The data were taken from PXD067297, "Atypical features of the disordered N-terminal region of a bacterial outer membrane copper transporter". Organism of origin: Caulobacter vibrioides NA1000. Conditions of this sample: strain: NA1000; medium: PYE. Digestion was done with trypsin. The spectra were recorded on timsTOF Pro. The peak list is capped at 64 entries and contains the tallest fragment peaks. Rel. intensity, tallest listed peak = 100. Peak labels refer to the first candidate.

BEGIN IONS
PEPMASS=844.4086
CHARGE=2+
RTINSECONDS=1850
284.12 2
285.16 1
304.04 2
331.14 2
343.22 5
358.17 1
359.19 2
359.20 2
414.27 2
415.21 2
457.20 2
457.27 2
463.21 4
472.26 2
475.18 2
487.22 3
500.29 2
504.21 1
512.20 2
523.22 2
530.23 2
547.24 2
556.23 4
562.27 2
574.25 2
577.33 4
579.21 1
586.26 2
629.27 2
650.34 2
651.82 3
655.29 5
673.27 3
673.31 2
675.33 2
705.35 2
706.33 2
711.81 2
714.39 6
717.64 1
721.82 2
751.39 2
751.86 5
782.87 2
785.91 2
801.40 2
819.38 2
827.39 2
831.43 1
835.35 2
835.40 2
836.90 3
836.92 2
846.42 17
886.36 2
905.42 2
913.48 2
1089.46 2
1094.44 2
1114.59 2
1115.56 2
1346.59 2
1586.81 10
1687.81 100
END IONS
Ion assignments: parent+ 1687.81, y6+ 714.39, y5+ 577.33, b10++ 556.23, b13++ 721.82, y11++ 650.34, b7+ 673.31, b10-H2O++ 547.24, parent-H2O++ 835.40, b11-NH3++ 629.27, y9+ 1114.59, y4+ 414.27, y7++ 415.21, b6+ 574.25, b10-NH3+ 1094.44
Candidates:
- SVSDGQVWDHYAPVK: probable
Elemental formula: C76H110N20O24
Explained intensity: 51%
Bonds covered: 8 of 14
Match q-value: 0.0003
Protein match: Glucoamylase (CCNA_02365, A0A0H3C8W2)
Protein's organism: Caulobacter vibrioides